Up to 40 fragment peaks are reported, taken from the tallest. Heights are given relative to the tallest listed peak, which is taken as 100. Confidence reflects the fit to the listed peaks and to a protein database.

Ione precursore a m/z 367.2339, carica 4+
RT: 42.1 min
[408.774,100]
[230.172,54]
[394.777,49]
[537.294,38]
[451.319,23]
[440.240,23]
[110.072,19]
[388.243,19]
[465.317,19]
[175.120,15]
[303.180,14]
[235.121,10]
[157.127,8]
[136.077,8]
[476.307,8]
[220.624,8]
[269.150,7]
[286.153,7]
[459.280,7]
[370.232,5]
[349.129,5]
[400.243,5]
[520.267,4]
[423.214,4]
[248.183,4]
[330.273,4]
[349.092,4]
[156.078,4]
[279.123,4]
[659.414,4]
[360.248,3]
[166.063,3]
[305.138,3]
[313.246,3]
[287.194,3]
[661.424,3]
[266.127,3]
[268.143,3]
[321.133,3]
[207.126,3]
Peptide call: [TMT6plex]-GTAK[TMT6plex]LPHQR
Estimated confidence: secure
PTMs: a TMT 6/10/11-plex tag on the N-terminus and a TMT 6/10/11-plex tag on K4
Theoretical neutral mass: 1464.8931 Da
Precursor mass error: +9.1 ppm
Intensity explained: 71%
Taxon: Homo sapiens
Cleavage: one end was not made by the enzyme
Identified fragments: b4++ = 408.774, tag ion = 230.172, y4 = 537.294, y3 = 440.240, imm(H) = 110.072, b2 = 388.243, b5++ = 465.317, y1 = 175.120, y2 = 303.180, PH internal = 235.121, y3++ = 220.624, y4++ = 269.150, y2-NH3 = 286.153, b3 = 459.280, b2-H2O = 370.232, y4-NH3 = 520.267, y3-NH3 = 423.214, a2 = 360.248, b1 = 287.194, HQ internal = 266.127, PH-CO internal = 207.126

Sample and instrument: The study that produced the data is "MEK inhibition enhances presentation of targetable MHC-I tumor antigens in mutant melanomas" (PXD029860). The biological material was derived from Homo sapiens. MHC-I peptide immunoprecipitation from melanoma cell lines treated with MEK inhibitors (binimetinib or trametinib), multiplexed quantitative LC-MS/MS on Orbitrap Q Exactive HF-X or Orbitrap Exploris 480. Sample details: strain: SK-MEL-28; material: melanoma cells. Digestion of the proteins employed trypsin. The measurements used Orbitrap Exploris 480 as the mass spectrometer and HCD for fragmentation.